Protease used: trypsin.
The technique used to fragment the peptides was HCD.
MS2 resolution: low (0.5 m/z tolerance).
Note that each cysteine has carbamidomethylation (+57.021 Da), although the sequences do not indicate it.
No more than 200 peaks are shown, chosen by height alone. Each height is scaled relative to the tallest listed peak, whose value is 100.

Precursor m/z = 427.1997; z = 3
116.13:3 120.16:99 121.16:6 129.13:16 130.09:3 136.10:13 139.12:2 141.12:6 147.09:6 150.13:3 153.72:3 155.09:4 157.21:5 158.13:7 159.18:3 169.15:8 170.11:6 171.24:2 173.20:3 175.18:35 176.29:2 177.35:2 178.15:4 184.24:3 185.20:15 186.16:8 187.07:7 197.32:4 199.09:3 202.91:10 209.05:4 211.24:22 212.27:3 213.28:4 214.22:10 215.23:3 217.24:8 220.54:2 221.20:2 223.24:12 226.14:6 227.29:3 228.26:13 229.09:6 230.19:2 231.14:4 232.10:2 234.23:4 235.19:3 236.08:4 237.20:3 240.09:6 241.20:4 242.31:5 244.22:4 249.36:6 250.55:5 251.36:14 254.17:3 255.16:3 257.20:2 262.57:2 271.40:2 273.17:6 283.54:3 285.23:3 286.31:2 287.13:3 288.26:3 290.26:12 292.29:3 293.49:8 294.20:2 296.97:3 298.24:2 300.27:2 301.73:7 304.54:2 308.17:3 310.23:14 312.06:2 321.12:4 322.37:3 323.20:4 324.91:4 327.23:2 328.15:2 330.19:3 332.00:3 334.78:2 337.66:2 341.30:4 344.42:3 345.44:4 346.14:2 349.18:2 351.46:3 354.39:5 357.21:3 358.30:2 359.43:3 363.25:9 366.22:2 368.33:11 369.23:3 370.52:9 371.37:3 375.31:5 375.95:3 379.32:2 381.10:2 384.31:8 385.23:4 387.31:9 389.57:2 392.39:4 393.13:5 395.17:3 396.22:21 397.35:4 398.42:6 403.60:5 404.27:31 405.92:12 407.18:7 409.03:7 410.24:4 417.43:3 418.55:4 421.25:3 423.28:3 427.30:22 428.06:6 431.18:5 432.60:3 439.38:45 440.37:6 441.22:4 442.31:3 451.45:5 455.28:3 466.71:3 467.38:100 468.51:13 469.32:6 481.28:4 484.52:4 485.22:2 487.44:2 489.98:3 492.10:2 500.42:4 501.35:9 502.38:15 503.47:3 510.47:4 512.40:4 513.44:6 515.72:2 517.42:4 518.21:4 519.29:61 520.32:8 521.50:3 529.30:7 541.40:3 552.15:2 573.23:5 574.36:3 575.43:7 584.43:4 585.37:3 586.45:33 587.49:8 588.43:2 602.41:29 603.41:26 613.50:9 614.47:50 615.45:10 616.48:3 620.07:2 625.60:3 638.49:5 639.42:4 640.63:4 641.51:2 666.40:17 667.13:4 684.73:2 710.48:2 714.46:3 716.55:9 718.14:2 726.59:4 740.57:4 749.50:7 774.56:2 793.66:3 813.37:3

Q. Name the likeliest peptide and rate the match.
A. ARPAAFM(ox)DNDR
Confidence: firm, 99%
Other possibilities: n/a

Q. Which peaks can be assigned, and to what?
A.
ion	m/z
b5	467.38
immonium F	120.16
y4	519.29
b6	614.47
y1	175.18
y3	404.27
b2-NH3	211.24
b4	396.22
y5	666.40
y4-NH3	502.38
b2	228.26
b5 isotope	468.51
y2	290.26
a4	368.33
b6 isotope	615.45
y3^2	202.91
y4-H2O	501.35
y3-NH3	387.31
y4 isotope	520.32
b4 isotope	397.35
y4-NH3 isotope	503.47
y6	813.37

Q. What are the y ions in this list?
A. y1, y2, y3, y4, y5 and y6.

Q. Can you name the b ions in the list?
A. b2, b4, b5 and b6.